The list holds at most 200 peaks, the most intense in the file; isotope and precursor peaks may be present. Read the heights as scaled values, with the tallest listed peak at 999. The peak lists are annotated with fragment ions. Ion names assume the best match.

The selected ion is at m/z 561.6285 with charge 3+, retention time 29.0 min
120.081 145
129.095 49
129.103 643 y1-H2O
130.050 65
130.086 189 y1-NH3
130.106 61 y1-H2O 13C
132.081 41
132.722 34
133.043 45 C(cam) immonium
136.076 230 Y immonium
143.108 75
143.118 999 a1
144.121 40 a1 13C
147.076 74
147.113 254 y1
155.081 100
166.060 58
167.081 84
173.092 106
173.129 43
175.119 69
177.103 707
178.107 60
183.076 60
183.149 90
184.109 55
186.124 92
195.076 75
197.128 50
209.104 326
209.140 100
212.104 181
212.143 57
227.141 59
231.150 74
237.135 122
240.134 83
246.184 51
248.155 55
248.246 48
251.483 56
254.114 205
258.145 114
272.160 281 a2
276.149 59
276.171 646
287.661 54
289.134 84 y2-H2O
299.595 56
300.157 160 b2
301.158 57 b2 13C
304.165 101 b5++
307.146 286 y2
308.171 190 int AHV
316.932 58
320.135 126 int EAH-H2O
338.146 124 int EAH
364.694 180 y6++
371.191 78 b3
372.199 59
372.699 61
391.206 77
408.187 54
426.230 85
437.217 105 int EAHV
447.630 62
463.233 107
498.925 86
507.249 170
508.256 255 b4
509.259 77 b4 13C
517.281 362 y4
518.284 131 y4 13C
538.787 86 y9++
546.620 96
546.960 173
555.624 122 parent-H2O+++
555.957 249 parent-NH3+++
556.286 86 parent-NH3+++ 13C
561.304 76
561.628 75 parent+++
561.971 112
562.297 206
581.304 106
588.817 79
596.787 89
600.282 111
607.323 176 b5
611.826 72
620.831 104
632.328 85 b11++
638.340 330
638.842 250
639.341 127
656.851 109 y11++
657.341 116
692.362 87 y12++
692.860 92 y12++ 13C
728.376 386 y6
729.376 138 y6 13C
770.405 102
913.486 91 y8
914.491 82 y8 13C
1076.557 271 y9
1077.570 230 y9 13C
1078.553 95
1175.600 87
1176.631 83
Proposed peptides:
1. (cam)-IEAHVYGKPNPIC(cam)K	0.70
Observed mass: 1681.864 Da

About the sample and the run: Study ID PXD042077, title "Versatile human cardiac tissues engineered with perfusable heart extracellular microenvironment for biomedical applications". The sample was sourced from Sus scrofa domesticus. Porcine hearts decellularized and processed to ECM hydrogel; bottom-up proteomics digestion; LC-MS/MS on Q Exactive HF. Conditions of this sample: material: decellularized heart extracellular matrix hydrogel. The protease used was trypsin. The spectra come from Q Exactive HF, and fragmentation was by HCD.